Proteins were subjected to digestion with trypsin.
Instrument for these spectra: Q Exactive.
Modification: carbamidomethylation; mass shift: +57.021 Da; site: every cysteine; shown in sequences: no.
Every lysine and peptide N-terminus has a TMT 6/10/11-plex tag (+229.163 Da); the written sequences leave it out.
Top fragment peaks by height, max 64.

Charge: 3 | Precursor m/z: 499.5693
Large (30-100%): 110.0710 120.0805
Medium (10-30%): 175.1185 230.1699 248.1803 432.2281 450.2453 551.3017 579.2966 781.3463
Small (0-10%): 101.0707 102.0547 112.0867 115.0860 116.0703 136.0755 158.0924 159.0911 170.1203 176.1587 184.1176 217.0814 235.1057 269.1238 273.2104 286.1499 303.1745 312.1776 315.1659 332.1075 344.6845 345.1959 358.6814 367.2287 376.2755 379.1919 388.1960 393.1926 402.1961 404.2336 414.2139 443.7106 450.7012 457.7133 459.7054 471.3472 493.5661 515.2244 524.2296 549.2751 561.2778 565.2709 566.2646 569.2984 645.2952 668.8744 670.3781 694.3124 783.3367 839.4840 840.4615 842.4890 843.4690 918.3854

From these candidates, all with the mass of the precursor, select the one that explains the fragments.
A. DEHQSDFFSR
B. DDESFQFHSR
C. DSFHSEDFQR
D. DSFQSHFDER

Candidate C. The number of matched b and y ions is 3 for A, 2 for B, 13 for C and 6 for D.

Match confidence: confident
Labelled peaks:
101.0707 Imm-Q
102.0547 Imm-E
110.0710 Imm-H
112.0867 Imm-R-NH3
120.0805 Imm-F
158.0924 y1-NH3
175.1185 y1
217.0814 internal SE
230.1699 intact tag
235.1057 internal SF
286.1499 y2-NH3
303.1745 y2
332.1075 internal SED
345.1959 b1
358.6814 b4^2
393.1926 b5-H2O^2
402.1961 b5^2
404.2336 a2
414.2139 b2-H2O
432.2281 b2
450.2453 y3
450.7012 y7-H2O^2
457.7133 b6-H2O^2
459.7054 y7^2
493.5661 parent-H2O^3
515.2244 b7-H2O^2
524.2296 b7^2
551.3017 a3
565.2709 y4
579.2966 b3
694.3124 y5
781.3463 y6